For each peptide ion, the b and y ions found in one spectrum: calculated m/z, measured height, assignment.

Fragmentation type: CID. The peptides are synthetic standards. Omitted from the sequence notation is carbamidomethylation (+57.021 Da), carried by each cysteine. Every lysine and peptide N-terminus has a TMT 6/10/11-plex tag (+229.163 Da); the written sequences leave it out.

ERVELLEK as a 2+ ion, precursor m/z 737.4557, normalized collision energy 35
359.213 8 b1; 376.276 55 y1;
428.758 1 b5²⁺; 485.300 2 b6²⁺;
505.318 22 y2; 515.314 20 b2;
549.821 15 b7²⁺; 558.353 100 y7²⁺;
614.382 9 b3; 618.402 13 y3;
731.486 32 y4; 743.425 25 b4;
856.509 7 b5; 860.529 13 y5;
959.597 25 y6; 969.593 13 b6;
1098.636 49 b7; 1115.699 5 y7

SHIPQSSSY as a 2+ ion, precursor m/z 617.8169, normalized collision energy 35
269.113 2 y2; 332.703 1 b4²⁺;
356.145 1 y3; 396.732 14 b5²⁺;
440.248 9 b6²⁺; 443.177 2 y4;
454.261 9 b2; 483.764 5 b7²⁺;
527.280 28 b8²⁺; 567.345 100 b3;
571.236 1 y5; 668.289 72 y6;
781.373 4 y7; 792.457 7 b5;
879.489 2 b6

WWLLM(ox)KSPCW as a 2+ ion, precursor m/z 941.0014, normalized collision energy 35
365.128 6 y2; 416.250 38 b1;
462.181 28 y3; 527.257 1 y6²⁺;
549.213 13 y4; 583.799 2 y7²⁺;
602.329 43 b2; 640.341 2 y8²⁺;
666.899 30 b6²⁺; 710.415 73 b7²⁺;
715.413 63 b3; 733.380 6 y9²⁺;
758.941 2 b8²⁺; 828.497 100 b4;
838.956 85 b9²⁺; 906.471 40 y5;
975.532 14 b5; 1053.506 24 y6;
1166.590 31 y7; 1279.674 24 y8;
1332.790 16 b6; 1419.822 32 b7;
1465.753 25 y9

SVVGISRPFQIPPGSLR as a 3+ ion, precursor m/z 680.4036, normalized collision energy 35
265.158 1 y5²⁺; 288.203 2 y2;
313.685 7 y6²⁺; 317.202 16 b1;
370.227 1 y7²⁺; 375.235 3 y3;
416.271 20 b2; 432.257 4 y4;
434.256 5 y8²⁺; 464.793 39 b7²⁺;
507.790 1 y9²⁺; 513.319 4 b8²⁺;
515.339 22 b3; 529.309 12 y5;
556.317 3 y10²⁺; 572.361 41 b4;
586.853 11 b9²⁺; 626.362 100 y6;
634.367 10 y11²⁺; 650.882 90 b10²⁺;
685.445 21 b5; 707.424 76 b11²⁺;
734.425 5 y13²⁺; 739.446 21 y7;
755.951 13 b12²⁺; 762.936 42 y14²⁺;
772.477 19 b6; 804.477 3 b13²⁺;
812.470 59 y15²⁺; 832.988 18 b14²⁺;
862.004 58 y16²⁺; 867.505 34 y8;
876.504 58 b15²⁺; 928.578 4 b7;
933.046 49 b16²⁺; 1014.573 4 y9;
1111.626 54 y10; 1172.699 1 b9;
1300.757 3 b10; 1413.842 7 b11

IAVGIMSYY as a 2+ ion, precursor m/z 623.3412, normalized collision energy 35
343.254 17 b1; 345.145 42 y2;
414.291 17 b2; 432.177 33 y3;
513.360 25 b3; 563.217 67 y4;
570.381 8 b4; 683.465 100 b5;
733.323 8 y6; 814.506 75 b6;
832.391 8 y7; 901.538 83 b7;
903.428 25 y8; 1064.601 33 b8

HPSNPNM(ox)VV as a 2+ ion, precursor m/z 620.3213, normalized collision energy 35
367.229 10 b1; 438.730 4 b6²⁺;
512.248 80 b7²⁺; 551.314 4 b3;
561.782 100 b8²⁺; 575.286 16 y5;
665.357 23 b4; 689.329 3 y6;
873.413 9 y8; 876.453 4 b6;
1023.488 1 b7

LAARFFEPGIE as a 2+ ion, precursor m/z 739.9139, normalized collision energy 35
261.145 2 y2; 318.166 1 y3;
343.254 7 b1; 394.753 1 b5²⁺;
414.291 6 b2; 415.219 15 y4;
468.287 6 b6²⁺; 485.328 3 b3;
532.808 42 b7²⁺; 533.272 19 y9²⁺;
544.261 2 y5; 568.790 6 y10²⁺;
581.335 8 b8²⁺; 609.845 66 b9²⁺;
641.430 7 b4; 666.387 100 b10²⁺;
691.330 6 y6; 788.498 3 b5;
935.566 7 b6; 994.499 2 y8;
1064.609 36 b7; 1065.536 24 y9;
1136.573 10 y10; 1218.683 8 b9;
1331.767 1 b10

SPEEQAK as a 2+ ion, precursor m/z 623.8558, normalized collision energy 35
317.202 44 b1; 352.711 1 y4²⁺;
376.276 23 y1; 414.255 2 b2;
417.232 2 y5²⁺; 447.313 16 y2;
465.758 11 y6²⁺; 543.298 20 b3;
575.371 23 y3; 672.340 20 b4;
704.414 23 y4; 800.399 11 b5;
833.457 5 y5; 871.436 8 b6;
930.509 100 y6

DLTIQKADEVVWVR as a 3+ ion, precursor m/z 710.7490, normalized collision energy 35
230.637 5 y3²⁺; 274.187 2 y2;
345.197 12 b1; 458.281 6 b2;
460.267 5 y3; 559.329 12 b3;
579.368 15 b6²⁺; 614.887 12 b7²⁺;
658.404 16 y5; 665.888 9 y9²⁺;
672.413 100 b4; 729.917 7 y10²⁺;
736.922 47 b9²⁺; 786.459 56 y11²⁺;
787.446 49 y6; 800.472 7 b5;
835.990 69 b11²⁺; 836.983 28 y12²⁺;
893.525 31 y13²⁺; 902.473 7 y7;
929.030 18 b12²⁺; 973.510 8 y8;
978.564 18 b13²⁺

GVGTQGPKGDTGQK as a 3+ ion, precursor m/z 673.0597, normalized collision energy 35
287.192 18 b1; 331.705 4 y4²⁺;
376.276 59 y1; 386.260 18 b2;
417.730 6 y6²⁺; 443.282 12 b3;
504.334 29 y2; 544.329 20 b4;
561.356 33 y3; 592.364 41 b8²⁺;
596.359 14 y7²⁺; 620.874 88 b9²⁺;
644.885 57 y8²⁺; 662.403 100 y4;
678.388 67 b10²⁺; 729.409 51 b6;
737.425 16 y10²⁺; 757.422 37 b12²⁺;
777.430 10 y5; 787.949 18 y11²⁺;
816.459 55 y12²⁺; 821.452 43 b13²⁺;
826.462 10 b7; 834.452 33 y6;
865.994 27 y13²⁺; 1183.720 4 b8;
1191.710 8 y7; 1345.784 4 y9;
1355.768 6 b10

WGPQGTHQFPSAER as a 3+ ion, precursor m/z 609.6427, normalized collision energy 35
175.119 2 y1; 280.145 2 y5²⁺;
375.199 2 y3; 416.250 5 b1;
417.709 2 y7²⁺; 462.231 5 y4;
473.271 10 b2; 486.238 24 y8²⁺;
497.259 20 b7²⁺; 536.762 4 y9²⁺;
559.283 85 y5; 561.288 100 b8²⁺;
565.273 9 y10²⁺; 570.324 3 b3;
629.302 1 y11²⁺; 634.822 38 b9²⁺;
677.829 3 y12²⁺; 683.349 2 b10²⁺;
698.382 15 b4; 706.352 80 y6;
726.865 3 b11²⁺; 755.404 14 b5;
762.383 5 b12²⁺; 826.905 32 b13²⁺;
834.410 49 y7; 856.451 39 b6;
971.469 9 y8; 993.510 8 b7;
1121.569 1 b8; 1129.538 2 y10;
1268.637 1 b9

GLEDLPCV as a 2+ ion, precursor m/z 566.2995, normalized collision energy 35
278.117 2 y2; 375.170 75 y3;
488.254 2 y4; 529.318 1 b3;
644.345 2 b4; 757.429 100 b5;
854.482 2 b6; 1014.513 2 b7

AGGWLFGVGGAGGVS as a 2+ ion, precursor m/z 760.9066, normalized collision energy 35
301.207 12 b1; 319.161 4 y4;
447.220 4 y6; 504.241 48 y7;
601.330 44 b4; 603.310 12 y8;
660.331 44 y9; 714.414 44 b5;
807.400 20 y10; 861.482 48 b6;
918.503 8 b7; 920.484 16 y11;
1017.572 100 b8; 1074.593 12 b9;
1131.615 8 b10; 1202.652 16 b11;
1220.606 12 y14; 1259.673 4 b12;
1316.695 8 b13

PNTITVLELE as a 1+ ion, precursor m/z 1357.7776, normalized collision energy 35
441.266 4 b2; 542.314 7 b3;
655.398 22 b4; 756.445 24 b5;
855.514 48 b6; 968.598 45 b7;
1097.640 99 b8; 1210.724 100 b9